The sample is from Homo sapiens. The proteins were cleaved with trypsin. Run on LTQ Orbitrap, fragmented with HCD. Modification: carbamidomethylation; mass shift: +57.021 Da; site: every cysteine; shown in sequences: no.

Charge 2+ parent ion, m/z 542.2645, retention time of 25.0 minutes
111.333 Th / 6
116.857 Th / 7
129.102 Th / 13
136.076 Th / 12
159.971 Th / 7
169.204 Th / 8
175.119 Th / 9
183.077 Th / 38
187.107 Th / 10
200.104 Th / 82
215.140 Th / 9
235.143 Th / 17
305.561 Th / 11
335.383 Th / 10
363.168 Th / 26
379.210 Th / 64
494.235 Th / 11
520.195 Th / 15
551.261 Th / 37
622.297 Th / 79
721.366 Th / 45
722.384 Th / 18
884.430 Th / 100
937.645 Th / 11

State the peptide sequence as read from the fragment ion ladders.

Converting the precursor at m/z 542.2645 (2+) to neutral mass gives 1082.514 Da.

With water plus a proton (19.018) as the starting point, the y ladder from the C-terminus reads:
y1 175.119: +156.101 = R
y3 379.210: +204.091 = a gap (could be F + G, in either order)
y4 494.235: +115.025 = perhaps D
y5 551.261: +57.026 = G
y6 622.297: +71.036 = A
y7 721.366: +99.069 = V
y8 884.430: +163.064 = Y
MH+ exceeds the last y ion by 199.09, corresponding to a gap (could be A + Q, in either order)

The b ladder begins at 1.007 (a proton) and is read from the N-terminus:
b2 200.104: +199.097 = a gap (could be A + Q, in either order)
b3 363.168: +163.064 = Y

So far the sequence reads <gap 199.097>YVAG<gap 115.025><gap 204.091>R, with masses in place of the unread parts.

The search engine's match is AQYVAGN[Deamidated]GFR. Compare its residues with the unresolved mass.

199.097 Da is AQ, whose residues add up to 199.096.
115.025 Da is N[Deamidated], whose residues add up to 115.027.
204.091 Da is GF, whose residues add up to 204.090.
The whole peptide comes to 1082.515 Da, against 1082.514 measured.

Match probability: 99%
Peak labels: 175.119 [y1], 379.210 [y3], 494.235 [y4], 551.261 [y5], 622.297 [y6], 721.366 [y7], 884.430 [y8], 200.104 [b2], 363.168 [b3], 183.077 [b2-17], 136.076 [immonium Y]